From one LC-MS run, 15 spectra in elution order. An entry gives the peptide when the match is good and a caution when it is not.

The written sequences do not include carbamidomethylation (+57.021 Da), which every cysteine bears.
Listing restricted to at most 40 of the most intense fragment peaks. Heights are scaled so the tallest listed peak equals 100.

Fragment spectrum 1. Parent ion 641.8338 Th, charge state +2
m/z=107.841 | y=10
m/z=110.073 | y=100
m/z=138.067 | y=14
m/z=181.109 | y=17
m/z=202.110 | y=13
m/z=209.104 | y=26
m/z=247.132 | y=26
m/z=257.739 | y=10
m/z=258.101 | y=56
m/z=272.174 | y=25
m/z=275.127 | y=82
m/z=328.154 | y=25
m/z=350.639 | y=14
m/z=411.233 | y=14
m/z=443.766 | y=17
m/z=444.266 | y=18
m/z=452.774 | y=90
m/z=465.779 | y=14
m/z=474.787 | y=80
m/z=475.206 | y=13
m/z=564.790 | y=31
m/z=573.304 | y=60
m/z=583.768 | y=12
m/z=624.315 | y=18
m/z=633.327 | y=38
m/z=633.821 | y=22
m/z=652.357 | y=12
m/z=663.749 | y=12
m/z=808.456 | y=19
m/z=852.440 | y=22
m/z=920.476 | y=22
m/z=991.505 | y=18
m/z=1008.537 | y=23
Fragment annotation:
  110.073 immonium H
  181.109 int. HA-28
  209.104 int. HA
  247.132 a2
  272.174 y2
  275.127 b2
  328.154 b3-18
  475.206 b4
  564.790 y10-17^2
  573.304 y10^2
  633.327 precursor-17^2
  808.456 y7
  920.476 y8-17
  991.505 y9-17
  1008.537 y9
Candidates, best first:
1) HHAEHSVGRPR (90%)
Order not shown by the fragments: A3-E4, H5-R9, P10-R11

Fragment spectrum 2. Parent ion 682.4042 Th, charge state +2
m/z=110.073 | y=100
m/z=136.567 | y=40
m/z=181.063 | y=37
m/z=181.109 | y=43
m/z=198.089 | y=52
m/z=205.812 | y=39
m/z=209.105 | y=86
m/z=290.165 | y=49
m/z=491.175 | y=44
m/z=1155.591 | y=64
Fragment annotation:
  110.073 immonium H
  181.109 a2
  209.105 b2
Candidates, best first:
1) HAQRQLAIATVR (60%)

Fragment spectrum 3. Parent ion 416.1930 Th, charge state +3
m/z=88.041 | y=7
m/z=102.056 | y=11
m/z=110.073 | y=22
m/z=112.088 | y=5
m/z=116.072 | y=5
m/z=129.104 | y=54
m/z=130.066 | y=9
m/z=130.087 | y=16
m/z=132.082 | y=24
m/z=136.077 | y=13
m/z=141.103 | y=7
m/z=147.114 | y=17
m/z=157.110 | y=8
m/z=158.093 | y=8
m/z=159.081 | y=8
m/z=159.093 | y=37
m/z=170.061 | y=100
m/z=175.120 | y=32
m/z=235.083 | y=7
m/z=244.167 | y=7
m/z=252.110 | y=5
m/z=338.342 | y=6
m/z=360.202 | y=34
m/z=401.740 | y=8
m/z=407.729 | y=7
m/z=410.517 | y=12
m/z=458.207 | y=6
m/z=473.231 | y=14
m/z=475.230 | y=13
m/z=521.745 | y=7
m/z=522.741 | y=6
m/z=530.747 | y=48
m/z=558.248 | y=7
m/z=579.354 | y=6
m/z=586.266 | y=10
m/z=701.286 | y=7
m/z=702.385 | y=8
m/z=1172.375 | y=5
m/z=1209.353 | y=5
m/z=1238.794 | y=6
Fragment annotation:
  88.041 immonium D
  102.056 immonium E
  112.088 immonium R-17
  157.110 y1-18
  158.093 y1-17
  159.093 immonium W
  175.120 y1
  360.202 y3
  410.517 precursor-17^3
  458.207 y4-17
  473.231 y8^2
  475.230 y4
  521.745 y9-18^2
  530.747 y9^2
  586.266 y5-18
Candidates, best first:
1) WDRQGEDGQR (99%)
Order not shown by the fragments: R3-E6, G8-Q9

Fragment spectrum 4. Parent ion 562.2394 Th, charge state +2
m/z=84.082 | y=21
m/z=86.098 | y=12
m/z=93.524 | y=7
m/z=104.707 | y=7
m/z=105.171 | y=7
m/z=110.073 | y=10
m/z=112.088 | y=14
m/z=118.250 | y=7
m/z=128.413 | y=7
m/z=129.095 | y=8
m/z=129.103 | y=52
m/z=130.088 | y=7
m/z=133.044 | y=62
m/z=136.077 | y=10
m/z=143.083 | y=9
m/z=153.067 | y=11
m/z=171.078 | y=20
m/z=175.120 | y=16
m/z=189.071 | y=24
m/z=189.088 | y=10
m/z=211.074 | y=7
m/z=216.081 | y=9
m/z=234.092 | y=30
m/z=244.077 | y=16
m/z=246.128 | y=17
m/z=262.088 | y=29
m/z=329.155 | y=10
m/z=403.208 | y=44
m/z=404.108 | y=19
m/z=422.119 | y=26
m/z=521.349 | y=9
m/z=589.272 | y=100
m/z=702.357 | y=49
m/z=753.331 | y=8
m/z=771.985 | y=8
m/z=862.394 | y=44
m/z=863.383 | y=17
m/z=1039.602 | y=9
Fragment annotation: -
Candidates, best first: none found

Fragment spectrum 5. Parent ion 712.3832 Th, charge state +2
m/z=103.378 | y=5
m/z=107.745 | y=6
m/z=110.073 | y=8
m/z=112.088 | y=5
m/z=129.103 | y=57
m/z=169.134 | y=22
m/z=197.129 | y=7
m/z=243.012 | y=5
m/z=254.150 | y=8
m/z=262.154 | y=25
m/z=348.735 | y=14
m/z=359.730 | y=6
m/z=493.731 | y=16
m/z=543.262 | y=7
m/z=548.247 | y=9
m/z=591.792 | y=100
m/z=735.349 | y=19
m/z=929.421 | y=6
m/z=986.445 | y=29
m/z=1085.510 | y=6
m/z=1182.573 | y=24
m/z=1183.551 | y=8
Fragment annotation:
  110.073 immonium H
  112.088 immonium R-17
  169.134 int. PV-28
  197.129 int. PV
  254.150 int. PVG
  262.154 y2
  493.731 y9^2
  543.262 y10^2
  591.792 y11^2
  735.349 y6
  929.421 y8
  986.445 y9
  1085.510 y10
  1182.573 y11
Candidates, best first:
1) LKPVGGHCALESR (98%)
Order not shown by the fragments: L1-K2, G6-H7, C8-E11, S12-R13

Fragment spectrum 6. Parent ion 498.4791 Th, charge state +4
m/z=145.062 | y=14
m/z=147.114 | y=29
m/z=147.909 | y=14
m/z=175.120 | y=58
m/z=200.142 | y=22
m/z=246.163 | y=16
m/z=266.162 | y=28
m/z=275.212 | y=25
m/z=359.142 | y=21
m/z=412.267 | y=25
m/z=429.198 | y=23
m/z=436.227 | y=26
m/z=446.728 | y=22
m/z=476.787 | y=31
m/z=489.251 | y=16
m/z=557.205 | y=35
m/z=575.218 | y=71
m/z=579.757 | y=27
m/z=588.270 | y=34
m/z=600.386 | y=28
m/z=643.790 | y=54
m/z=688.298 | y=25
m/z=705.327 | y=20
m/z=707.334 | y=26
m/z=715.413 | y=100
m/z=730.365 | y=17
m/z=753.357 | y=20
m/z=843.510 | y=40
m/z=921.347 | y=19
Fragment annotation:
  145.062 int. GS
  147.114 y1
  266.162 int. HK
  275.212 y2
  359.142 b3
  412.267 y3
  436.227 y7^2
  557.205 b5-18
  575.218 b5
  579.757 y10-17^2
  588.270 y10^2
  643.790 y11-17^2
  688.298 b6
Candidates, best first:
1) CPTSEIQCGSGECIHKK (99%)
Order not shown by the fragments: C1-T3, S4-E5, C8-S10, G11-I14

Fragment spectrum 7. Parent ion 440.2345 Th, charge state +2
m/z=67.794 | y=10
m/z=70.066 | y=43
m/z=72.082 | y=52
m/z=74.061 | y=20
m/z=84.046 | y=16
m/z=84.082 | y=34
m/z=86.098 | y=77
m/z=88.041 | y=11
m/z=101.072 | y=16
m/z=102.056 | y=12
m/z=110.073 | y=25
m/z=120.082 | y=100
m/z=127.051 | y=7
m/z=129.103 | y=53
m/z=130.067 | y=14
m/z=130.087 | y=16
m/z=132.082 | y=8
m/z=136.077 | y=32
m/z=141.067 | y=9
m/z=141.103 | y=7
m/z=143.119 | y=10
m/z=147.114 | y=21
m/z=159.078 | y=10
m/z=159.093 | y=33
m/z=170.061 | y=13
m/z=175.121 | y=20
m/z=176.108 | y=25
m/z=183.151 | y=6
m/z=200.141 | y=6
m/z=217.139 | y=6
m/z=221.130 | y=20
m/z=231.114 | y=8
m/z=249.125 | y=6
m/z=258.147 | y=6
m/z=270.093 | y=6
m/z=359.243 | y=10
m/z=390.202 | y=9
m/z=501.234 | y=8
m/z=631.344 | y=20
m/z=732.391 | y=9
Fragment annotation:
  74.061 immonium T
  84.046 immonium E-18
  84.082 immonium K-17
  86.098 immonium L/I
  101.072 immonium Q
  102.056 immonium E
  120.082 immonium F
  129.103 y1-18
  130.087 y1-17
  147.114 y1
  221.130 a2
  231.114 b2-18
  249.125 b2
  258.147 y2-18
  390.202 y3
  501.234 y4-17
  631.344 y5
  732.391 y6
Candidates, best first:
1) FTLQNEK (80%)

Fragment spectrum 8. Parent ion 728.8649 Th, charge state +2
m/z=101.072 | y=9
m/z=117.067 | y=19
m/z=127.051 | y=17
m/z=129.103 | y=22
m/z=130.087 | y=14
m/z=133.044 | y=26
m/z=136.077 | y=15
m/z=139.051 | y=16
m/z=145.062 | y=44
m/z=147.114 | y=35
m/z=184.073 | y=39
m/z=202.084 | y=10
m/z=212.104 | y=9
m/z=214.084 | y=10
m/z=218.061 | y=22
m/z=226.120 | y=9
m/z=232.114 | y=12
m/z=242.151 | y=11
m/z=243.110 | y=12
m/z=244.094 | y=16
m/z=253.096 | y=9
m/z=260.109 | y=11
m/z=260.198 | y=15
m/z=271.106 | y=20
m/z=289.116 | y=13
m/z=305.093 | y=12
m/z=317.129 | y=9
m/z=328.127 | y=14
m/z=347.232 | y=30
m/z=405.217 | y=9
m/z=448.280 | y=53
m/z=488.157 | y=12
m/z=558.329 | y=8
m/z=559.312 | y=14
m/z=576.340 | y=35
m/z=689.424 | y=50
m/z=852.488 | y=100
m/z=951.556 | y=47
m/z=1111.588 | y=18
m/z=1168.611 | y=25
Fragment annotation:
  101.072 immonium Q
  117.067 a2
  127.051 b2-18
  129.103 y1-18
  130.087 y1-17
  133.044 immonium C(cam)
  136.077 immonium Y
  145.062 b2
  147.114 y1
  184.073 b3-18
  202.084 b3
  218.061 int. GC
  232.114 int. CV-28
  242.151 int. LQ
  260.109 int. CV
  260.198 y2
  271.106 b4-18
  289.116 b4
  305.093 int. SGC
  317.129 int. GCV
  328.127 b5-18
  347.232 y3
  405.217 int. YLQ
  448.280 y4
  488.157 b6-18
  558.329 y5-18
  559.312 y5-17
  576.340 y5
  689.424 y6
  852.488 y7
  951.556 y8
  1111.588 y9
  1168.611 y10
Candidates, best first:
1) GSGSGCVYLQTSLK (99%)
Order not shown by the fragments: G1-S2

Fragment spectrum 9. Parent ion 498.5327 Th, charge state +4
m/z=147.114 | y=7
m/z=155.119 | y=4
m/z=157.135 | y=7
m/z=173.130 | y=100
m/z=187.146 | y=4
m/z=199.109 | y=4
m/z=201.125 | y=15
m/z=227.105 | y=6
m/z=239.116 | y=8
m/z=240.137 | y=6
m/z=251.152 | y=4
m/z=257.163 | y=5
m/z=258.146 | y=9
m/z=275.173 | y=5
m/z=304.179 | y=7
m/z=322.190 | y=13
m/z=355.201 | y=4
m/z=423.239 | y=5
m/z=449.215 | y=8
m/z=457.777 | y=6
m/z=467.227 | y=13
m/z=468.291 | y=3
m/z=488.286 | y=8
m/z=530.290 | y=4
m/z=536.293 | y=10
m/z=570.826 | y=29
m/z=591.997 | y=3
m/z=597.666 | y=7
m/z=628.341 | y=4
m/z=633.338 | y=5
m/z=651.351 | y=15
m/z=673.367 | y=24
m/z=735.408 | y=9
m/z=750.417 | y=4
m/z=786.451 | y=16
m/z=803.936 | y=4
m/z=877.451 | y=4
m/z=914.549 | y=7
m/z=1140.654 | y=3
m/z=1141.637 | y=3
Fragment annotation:
  147.114 y1
  173.130 a2
  199.109 int. PE-28
  201.125 b2
  227.105 int. PE
  239.116 int. HT
  251.152 int. IH
  257.163 y2-18
  258.146 y2-17
  275.173 y2
  322.190 int. AIH
  355.201 int. PEK
  423.239 int. AIHT
  457.777 y9^2
  467.227 int. HTLD
  488.286 y5
  536.293 y15^3
  570.826 y11^2
  597.666 y17^3
  628.341 y12^2
  673.367 y7
  735.408 y14^2
  786.451 y8
  803.936 y15^2
  914.549 y9
  1140.654 y11
Candidates, best first:
1) TVAIHTLDPEKLGQGGVQK (99%)
Order not shown by the fragments: T1-V2, A3-I4, T6-L7, P9-E10, G13-Q14, G15-V17

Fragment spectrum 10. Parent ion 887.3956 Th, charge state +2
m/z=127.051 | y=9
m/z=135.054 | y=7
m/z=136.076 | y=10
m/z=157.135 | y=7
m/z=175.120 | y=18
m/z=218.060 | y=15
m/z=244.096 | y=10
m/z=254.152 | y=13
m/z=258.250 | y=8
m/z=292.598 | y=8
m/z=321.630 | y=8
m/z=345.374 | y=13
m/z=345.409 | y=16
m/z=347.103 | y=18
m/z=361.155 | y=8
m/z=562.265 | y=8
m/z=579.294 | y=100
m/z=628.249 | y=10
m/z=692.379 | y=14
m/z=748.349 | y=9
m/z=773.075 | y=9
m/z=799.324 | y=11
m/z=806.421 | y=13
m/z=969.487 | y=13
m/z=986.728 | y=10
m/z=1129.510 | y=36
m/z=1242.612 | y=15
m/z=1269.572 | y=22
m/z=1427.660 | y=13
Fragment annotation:
  136.076 immonium Y
  175.120 y1
  218.060 b2
  244.096 int. GEG
  347.103 b3
  562.265 y5-17
  579.294 y5
  628.249 b6-17
  692.379 y6
  806.421 y7
  969.487 y8
  1129.510 y9
  1242.612 y10
  1427.660 y12
Candidates, best first:
1) CGEGQLCYNLPGSYR (99%)
Order not shown by the fragments: C1-G2, G4-Q5, P11-Y14

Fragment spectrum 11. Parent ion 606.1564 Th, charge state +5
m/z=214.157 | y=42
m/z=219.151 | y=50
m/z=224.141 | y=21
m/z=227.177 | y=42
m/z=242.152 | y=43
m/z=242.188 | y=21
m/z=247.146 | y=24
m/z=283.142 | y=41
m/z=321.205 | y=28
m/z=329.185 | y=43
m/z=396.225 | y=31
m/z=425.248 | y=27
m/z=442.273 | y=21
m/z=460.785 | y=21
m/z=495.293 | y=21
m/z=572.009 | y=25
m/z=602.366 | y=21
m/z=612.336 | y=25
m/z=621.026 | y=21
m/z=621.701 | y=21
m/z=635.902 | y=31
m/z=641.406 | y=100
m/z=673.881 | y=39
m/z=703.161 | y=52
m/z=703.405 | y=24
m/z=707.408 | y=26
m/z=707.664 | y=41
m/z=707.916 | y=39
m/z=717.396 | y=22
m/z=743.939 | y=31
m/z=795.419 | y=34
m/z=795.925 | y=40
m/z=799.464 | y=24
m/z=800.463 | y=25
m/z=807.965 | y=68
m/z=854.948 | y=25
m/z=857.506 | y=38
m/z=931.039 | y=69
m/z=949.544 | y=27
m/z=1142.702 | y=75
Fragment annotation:
  214.157 int. IQ-28
  219.151 int. VF-28
  227.177 int. II
  242.152 int. IQ
  242.188 int. IK
  247.146 int. VF
  283.142 int. PGQ
  321.205 y6^2
  329.185 b3
  396.225 int. PGQI
  442.273 b4
  495.293 int. PGQIV
  572.009 y15^3
  621.026 y16^3
  635.902 y11^2
  641.406 y6
  743.939 y13^2
  799.464 y14-17^2
  807.965 y14^2
  857.506 y15^2
  931.039 y16^2
  1142.702 y10
Candidates, best first:
1) SIQIIKAESPVFVQTDKPIYKPGQIVK (90%)
Order not shown by the fragments: S1-Q3, I5-V11, T15-D16, P18-K21, P22-K27

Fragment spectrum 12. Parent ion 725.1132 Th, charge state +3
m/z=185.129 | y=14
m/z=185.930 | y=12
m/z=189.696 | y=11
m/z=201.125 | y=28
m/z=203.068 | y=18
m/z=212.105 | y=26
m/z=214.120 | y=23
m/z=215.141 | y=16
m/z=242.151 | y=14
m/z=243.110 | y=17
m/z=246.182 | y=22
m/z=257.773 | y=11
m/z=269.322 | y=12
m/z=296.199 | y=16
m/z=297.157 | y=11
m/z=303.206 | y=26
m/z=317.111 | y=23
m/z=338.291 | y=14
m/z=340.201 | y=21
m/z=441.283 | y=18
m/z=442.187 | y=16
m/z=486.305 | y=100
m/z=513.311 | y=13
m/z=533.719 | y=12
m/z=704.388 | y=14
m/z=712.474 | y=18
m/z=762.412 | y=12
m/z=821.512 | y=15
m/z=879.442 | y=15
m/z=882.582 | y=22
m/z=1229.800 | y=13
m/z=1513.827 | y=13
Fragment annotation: -
Candidates, best first: none found

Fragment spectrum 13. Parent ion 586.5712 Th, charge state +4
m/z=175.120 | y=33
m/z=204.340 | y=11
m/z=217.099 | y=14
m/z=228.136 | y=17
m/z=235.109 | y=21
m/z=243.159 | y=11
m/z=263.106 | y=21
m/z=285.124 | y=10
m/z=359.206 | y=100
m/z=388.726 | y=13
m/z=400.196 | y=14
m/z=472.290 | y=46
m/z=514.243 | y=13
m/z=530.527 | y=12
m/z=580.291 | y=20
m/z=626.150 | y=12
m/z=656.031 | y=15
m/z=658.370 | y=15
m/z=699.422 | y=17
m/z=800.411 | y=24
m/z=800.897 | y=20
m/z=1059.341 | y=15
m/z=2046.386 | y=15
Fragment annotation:
  175.120 y1
  228.136 y4-17^2
  235.109 a2
  263.106 b2
  359.206 y3
  472.290 y4
  699.422 y6
Candidates, best first:
1) FDVQLKDLEKWQNNLLPSR (90%)
Order not shown by the fragments: F1-D2, V3-N13, N14-L15, P17-S18

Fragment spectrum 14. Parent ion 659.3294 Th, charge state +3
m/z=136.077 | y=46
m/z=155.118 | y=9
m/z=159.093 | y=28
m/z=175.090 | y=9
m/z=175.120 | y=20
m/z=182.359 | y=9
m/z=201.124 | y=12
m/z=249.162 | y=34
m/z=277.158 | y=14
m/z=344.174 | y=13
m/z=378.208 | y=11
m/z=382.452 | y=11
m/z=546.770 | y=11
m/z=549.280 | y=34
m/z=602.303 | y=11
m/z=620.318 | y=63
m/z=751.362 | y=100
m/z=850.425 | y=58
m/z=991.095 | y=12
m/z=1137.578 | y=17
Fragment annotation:
  136.077 immonium Y
  159.093 immonium W
  175.120 y1
  201.124 int. SL
  249.162 a2
  277.158 b2
  344.174 y2-17
  378.208 b3
  549.280 y4
  602.303 y5-18
  620.318 y5
  751.362 y6
  850.425 y7
  1137.578 y10
Candidates, best first:
1) LYTSSTWSSLVMASTWR (99%)
Order not shown by the fragments: L1-Y2, S4-W7, S8-L10, S14-W16

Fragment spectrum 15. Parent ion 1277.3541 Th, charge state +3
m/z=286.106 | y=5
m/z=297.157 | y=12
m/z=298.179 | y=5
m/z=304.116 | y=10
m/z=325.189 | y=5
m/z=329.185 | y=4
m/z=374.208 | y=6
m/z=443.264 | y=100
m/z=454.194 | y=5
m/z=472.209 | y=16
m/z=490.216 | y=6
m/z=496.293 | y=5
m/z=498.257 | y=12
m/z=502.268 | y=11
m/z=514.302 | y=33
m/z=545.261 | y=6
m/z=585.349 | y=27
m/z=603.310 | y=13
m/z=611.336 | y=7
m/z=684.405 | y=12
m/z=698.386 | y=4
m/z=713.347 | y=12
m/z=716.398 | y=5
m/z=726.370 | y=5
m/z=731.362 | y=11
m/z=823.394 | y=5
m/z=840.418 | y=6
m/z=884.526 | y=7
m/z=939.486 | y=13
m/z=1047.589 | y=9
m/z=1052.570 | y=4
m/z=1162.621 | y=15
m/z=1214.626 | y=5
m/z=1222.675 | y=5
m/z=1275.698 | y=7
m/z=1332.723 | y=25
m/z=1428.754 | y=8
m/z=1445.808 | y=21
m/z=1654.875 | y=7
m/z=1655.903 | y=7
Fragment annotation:
  286.106 int. TSD-18
  297.157 int. APQ
  298.179 int. PVT
  304.116 int. TSD
  329.185 y3-17
  374.208 int. PYL
  443.264 y4
  472.209 b5-18
  490.216 b5
  498.257 int. PVTAE
  502.268 int. LQPY
  514.302 y5
  684.405 y7
  713.347 b7-18
  716.398 int. PYLQTL
  731.362 b7
  884.526 y9
  1047.589 y10
  1162.621 y11
  1275.698 y12
  1332.723 y13
  1428.754 b13-18
  1445.808 y14
Candidates, best first:
1) SVTSDLQPYLQTLPVTAEIDNVLGIDYSLVAAPQAK (90%)
Order not shown by the fragments: S1-D5, L6-Q7, P8-V22, S28-L29, V30-A31, P33-K36

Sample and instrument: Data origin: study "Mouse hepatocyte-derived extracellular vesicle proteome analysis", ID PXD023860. The biological material was derived from Mus musculus. Recorded for this sample: strain: AML12; material: extracellular vesicles from hepatocyte conditioned medium; genotype: wild type; medium: serum-free medium; time: 48 h conditioning; extract: ultracentrifugation EV pellet. The proteins underwent trypsin digestion. The peptides were measured on Q Exactive.